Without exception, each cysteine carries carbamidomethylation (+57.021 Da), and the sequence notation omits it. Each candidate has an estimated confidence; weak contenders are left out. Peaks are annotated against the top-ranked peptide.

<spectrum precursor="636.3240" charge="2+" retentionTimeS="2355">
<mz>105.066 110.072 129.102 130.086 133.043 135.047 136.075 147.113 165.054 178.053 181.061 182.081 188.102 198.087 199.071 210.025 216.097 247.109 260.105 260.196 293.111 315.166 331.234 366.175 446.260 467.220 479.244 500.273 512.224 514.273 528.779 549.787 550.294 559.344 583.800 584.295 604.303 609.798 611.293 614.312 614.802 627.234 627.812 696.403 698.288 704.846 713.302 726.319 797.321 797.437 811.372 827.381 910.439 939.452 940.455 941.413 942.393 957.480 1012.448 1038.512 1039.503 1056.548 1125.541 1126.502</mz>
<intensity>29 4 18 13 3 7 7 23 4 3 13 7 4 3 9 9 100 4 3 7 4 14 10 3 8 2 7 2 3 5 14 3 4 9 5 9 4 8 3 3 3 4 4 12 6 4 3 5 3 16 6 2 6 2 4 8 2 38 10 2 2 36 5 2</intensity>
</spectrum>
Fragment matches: [(216.097, "b2"), (957.480, "y8"), (1056.548, "y9"), (147.113, "y1"), (129.102, "y1-H2O"), (528.779, "y9(2+)"), (315.166, "b3"), (130.086, "y1-NH3"), (696.403, "y6"), (331.234, "y3"), (1012.448, "b9"), (199.071, "b2-NH3"), (559.344, "y5"), (584.295, "y10-NH3(2+)"), (446.260, "y4"), (941.413, "b8"), (479.244, "y8(2+)"), (260.196, "y2"), (1125.541, "b10"), (583.800, "y10-H2O(2+)"), (110.072, "immonium H"), (940.455, "y8-NH3"), (188.102, "a2"), (627.812, "precursor-NH3(2+)"), (198.087, "b2-H2O"), (713.302, "b6"), (133.043, "immonium C(cam)"), (260.105, "VC internal"), (366.175, "HLD internal"), (512.224, "CTHL internal"), (467.220, "THLD internal")]
Suggested sequence: SQVCTHLDALK
Estimated confidence: 99%
Modifications: only the fixed ones
Elemental formula: C53H90N16O18S
Precursor mass error: -0.4 ppm
Share of listed intensity explained: 67%
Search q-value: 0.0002
Source protein: Adenylate kinase isoenzyme 1 (AK1, P00568)

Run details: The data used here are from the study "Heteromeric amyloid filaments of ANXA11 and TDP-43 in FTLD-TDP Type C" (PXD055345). The sample material stems from Homo sapiens. Conditions of this sample: material: prefrontal cortex, sarkosyl-insoluble filament extract; clinical group: FTLD-TDP type C; extract: sarkosyl-insoluble, chymotrypsin digest; fraction: 2. enzyme=chymotrypsin. Acquisition details: instrument Q Exactive Plus, fragmentation HCD.